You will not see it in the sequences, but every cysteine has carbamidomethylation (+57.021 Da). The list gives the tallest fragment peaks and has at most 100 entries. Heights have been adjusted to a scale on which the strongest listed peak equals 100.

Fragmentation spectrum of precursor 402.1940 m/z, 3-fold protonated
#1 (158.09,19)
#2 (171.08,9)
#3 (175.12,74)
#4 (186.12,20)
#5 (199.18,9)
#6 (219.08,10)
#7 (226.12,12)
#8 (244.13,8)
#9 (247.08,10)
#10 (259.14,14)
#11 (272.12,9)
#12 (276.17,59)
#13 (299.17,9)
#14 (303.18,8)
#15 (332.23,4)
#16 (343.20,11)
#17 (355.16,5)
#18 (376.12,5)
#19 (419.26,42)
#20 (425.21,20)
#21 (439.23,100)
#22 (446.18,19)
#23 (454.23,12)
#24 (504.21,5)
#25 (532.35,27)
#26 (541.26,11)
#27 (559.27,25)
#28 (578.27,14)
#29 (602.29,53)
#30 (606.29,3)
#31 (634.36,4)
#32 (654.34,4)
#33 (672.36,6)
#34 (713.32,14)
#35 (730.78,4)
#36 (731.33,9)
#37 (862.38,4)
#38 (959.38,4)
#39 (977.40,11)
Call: VKDMEYYTR
Assignment confidence: 0.99
Molecular formula: C53H81N13O17S | Precursor mass error: +0.6 ppm | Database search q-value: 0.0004 | Residues the ladder does not order: V1-K2
Assignments: y3 (439.23), y1 (175.12), y2 (276.17), y4 (602.29), y1-NH3 (158.09), y2-NH3 (259.14), y5-H2O (713.32), y7 (977.40), b3 (343.20), internal DM-CO (219.08), internal DM (247.08), y5 (731.33), internal KD (244.13), internal KDME (504.21), internal DME (376.12), y6 (862.38)

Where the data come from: Sample origin: Salmo salar. Recorded for this sample: material: blood plasma. Digestion enzyme: trypsin. Recorded on Q Exactive.